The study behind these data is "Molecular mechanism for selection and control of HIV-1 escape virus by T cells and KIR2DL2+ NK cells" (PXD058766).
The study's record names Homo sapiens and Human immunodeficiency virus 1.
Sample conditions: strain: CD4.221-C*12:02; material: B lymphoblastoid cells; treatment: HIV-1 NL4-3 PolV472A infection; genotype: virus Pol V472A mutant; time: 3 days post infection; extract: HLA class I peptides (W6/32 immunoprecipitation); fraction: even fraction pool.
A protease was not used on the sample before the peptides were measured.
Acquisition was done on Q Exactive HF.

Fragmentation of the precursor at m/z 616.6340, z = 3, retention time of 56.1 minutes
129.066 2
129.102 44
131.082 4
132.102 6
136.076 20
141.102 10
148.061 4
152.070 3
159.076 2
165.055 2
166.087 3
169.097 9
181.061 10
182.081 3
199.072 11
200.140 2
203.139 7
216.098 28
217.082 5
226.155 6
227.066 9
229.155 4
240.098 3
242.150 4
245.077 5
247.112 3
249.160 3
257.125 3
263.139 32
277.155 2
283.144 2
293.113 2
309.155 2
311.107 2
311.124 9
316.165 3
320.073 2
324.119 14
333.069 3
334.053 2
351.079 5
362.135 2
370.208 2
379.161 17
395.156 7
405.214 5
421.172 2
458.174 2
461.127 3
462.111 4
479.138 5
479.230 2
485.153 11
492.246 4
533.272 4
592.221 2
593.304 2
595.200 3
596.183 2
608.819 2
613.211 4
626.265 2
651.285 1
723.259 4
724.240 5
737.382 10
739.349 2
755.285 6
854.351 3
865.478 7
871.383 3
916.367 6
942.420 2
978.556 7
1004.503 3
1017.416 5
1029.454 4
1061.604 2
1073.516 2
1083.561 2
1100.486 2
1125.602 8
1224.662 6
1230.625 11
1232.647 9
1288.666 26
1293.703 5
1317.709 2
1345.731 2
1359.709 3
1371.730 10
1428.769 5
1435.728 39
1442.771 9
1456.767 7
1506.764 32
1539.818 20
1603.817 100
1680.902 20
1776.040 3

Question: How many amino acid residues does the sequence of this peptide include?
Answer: The peptide has 15 residues.

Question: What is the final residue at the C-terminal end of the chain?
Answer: It is glutamate (E).

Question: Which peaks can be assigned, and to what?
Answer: y1 148.061; y2 311.124; y6 737.382; y7 865.478; y8 978.556; y9 1125.602; y10 1288.666; y11 1435.728; y12 1506.764; y13 1603.817; b2 245.077; y2-H2O 293.113; y3-H2O 421.172; y9-CH4SO 1061.604; y10-CH4SO 1224.662; y11-CH4SO 1371.730; y12-CH4SO 1442.771; y13-CH4SO 1539.818; b2-H2O 227.066; b3-H2O 324.119; b4-H2O 395.156; a2 217.082; internal PAF 316.165; internal LQY 405.214; internal FYM[+15.9949] 458.174; internal PAFY 479.230; internal PAFYM[+15.9949] 626.265; internal PAFYM[+15.9949]L 739.349; imm(Y) 136.076

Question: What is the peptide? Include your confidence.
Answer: {"EDPAFYM[+15.9949]LKGKLQYE": "99%"}

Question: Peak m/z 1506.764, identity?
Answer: At m/z 1506.764 the ion is y12, which denotes the last 12 residues (AFYMLKGKLQYE), charge 1+.